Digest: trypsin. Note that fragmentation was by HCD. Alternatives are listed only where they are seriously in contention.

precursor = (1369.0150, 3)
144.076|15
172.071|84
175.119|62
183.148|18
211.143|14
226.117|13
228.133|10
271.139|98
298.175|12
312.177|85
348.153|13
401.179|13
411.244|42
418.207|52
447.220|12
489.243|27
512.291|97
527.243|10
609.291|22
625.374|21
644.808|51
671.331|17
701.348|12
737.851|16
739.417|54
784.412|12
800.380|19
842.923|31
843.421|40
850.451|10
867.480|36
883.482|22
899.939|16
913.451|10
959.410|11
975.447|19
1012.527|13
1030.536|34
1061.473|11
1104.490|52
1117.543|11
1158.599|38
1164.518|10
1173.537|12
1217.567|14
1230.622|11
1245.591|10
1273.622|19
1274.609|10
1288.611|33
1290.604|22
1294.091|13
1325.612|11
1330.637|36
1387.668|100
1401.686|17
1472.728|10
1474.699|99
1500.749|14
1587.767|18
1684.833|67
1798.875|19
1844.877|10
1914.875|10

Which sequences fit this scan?
* [Carbamyl]-QVFAENKDEIALVLFGTDGTDNPLSGGDQYQNITVHR, probability 99%

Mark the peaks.
y1	175.119
y2	312.177
y3	411.244
y4	512.291
y5	625.374
y6	739.417
y7	867.480
y8	1030.536
y9	1158.599
y10	1273.622
y11	1330.637
y12	1387.668
y13	1474.699
y13(2+)	737.851
y14	1587.767
y15	1684.833
y15(2+)	842.923
y16	1798.875
y16(2+)	899.939
b1	172.071
b2	271.139
b3	418.207
b4	489.243
b8	975.447
b9	1104.490
b10	1217.567
b10(2+)	609.291
b11	1288.611
b11(2+)	644.808
b12	1401.686
b12(2+)	701.348
b13	1500.749
y7-NH3	850.451
y8-H2O	1012.527
y22-NH3(2+)	1164.518
y24-H2O(2+)	1294.091
b3-NH3	401.179
a1	144.076
internal-PL-CO	183.148
internal-PL	211.143
internal-NI	228.133
internal-PLS	298.175
internal-FAE	348.153
internal-VFAE	447.220
internal-PLSGGD	527.243
y15(2+)+i	843.421

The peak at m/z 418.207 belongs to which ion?
The peak at m/z 418.207 is assigned to b3, which represents the first 3 residues (QVF), charge 1+.

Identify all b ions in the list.
b1, b2, b3, b4, b8, b9, b10, b11, b12 and b13.

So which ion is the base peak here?
m/z: 1387.668 | Ion: y12 | Description: the last 12 residues (GGDQYQNITVHR), charge 1+

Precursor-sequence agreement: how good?
The mass error is +9.9 ppm, as the calculated m/z is 1369.0014.